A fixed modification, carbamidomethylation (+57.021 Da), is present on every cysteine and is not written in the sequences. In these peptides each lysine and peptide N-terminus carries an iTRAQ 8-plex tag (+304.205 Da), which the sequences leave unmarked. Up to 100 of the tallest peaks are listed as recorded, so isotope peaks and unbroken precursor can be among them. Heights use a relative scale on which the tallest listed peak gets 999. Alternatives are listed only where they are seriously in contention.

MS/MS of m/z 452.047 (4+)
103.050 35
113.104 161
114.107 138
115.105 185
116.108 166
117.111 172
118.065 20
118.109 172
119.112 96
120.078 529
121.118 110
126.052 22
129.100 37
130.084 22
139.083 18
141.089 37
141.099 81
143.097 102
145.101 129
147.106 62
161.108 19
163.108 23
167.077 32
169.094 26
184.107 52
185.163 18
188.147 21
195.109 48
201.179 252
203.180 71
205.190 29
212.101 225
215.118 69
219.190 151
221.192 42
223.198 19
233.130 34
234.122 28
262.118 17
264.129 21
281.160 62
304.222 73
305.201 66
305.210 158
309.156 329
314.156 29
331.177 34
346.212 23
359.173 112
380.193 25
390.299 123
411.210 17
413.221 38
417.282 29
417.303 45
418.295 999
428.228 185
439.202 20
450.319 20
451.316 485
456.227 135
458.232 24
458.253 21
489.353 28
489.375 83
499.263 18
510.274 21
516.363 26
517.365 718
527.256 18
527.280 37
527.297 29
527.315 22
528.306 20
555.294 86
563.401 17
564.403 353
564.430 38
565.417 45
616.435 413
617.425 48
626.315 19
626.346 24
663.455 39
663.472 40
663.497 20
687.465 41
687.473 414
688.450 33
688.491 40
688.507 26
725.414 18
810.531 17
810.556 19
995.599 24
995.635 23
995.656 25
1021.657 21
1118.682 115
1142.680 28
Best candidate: LVVAPPNFVIK, 0.99
Formula: C73[13C]14H145N19[15N]2O19 | Backbone bonds with an ion: 7 of 10 | Residues the ladder does not order: P5-N7, I10-K11
Fragment annotation: 418.30 is b(1), 517.37 is b(2), 687.47 is b(4), 616.44 is b(3), 564.40 is y(2), 309.16 is int(PPN), 212.10 is int(PN), 115.11 is reporter, 117.11 is reporter, 118.11 is reporter, 116.11 is reporter, 113.10 is reporter, 114.11 is reporter, 456.23 is int(PPNF), 390.30 is a(1), 1118.68 is y(7), 359.17 is int(PNF), 121.12 is reporter, 119.11 is reporter, 555.29 is int(PPNFV), 489.38 is a(2), 184.11 is int(PN-CO), 663.47 is y(3), 234.12 is int(NF-CO), 1142.68 is b(8), 380.19 is int(APPN), 995.64 is b(7), 810.53 is y(4), 262.12 is int(NF)

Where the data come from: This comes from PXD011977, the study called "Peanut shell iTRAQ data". Species: Arachis hypogaea. The enzyme used for digestion was trypsin. The experiment used TripleTOF 5600 as its mass spectrometer.